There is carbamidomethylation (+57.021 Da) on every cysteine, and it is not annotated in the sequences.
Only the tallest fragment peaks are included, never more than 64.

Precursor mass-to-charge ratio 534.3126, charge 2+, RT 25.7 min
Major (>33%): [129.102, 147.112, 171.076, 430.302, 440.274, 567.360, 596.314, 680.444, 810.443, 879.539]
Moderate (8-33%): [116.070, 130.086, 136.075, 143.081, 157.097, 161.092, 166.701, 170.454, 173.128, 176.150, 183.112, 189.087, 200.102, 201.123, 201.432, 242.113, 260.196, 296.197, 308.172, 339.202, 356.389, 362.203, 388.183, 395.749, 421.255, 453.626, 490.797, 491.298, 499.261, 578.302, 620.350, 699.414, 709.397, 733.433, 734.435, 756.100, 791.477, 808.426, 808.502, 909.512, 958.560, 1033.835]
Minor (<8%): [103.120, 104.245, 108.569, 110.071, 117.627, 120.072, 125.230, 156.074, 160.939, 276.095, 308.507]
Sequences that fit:
1. STAQIHGILK (confidence 0.99)
Mods: none | Monoisotopic mass: 1066.6135 Da | Mass error: -2.7 ppm | Explained intensity: 56% | Backbone bonds with an ion: 8 of 9 | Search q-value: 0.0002 | Protein match: DNA polymerase III, epsilon subunit (Fjoh_2479, A5FH18) | Protein positions: 73-82 | Measured neutral mass: 1066.611 Da | Stretches of unproven order: G7-I8
Fragment matches:
129.102: y1-H2O
680.444: y6
567.360: y5
879.539: y8
440.274: y8^2
147.112: y1
171.076: b2-H2O
430.302: y4
161.092: a2
242.113: b3-H2O
189.087: b2
200.102: internal AQ
130.086: y1-NH3
808.502: y7
260.196: y2
421.255: internal IHGI
808.426: b8
791.477: y7-NH3
388.183: b4
308.172: internal IHG
491.298: y9^2 13C
490.797: y9^2
110.071: immonium H

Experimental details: Origin (species): Flavobacterium johnsoniae UW101. Experimental condition: strain: UW101; extract: SDS-PAGE gel bands, trypsin digest. Digestion: trypsin. Mass spectrometer: Orbitrap Fusion Lumos.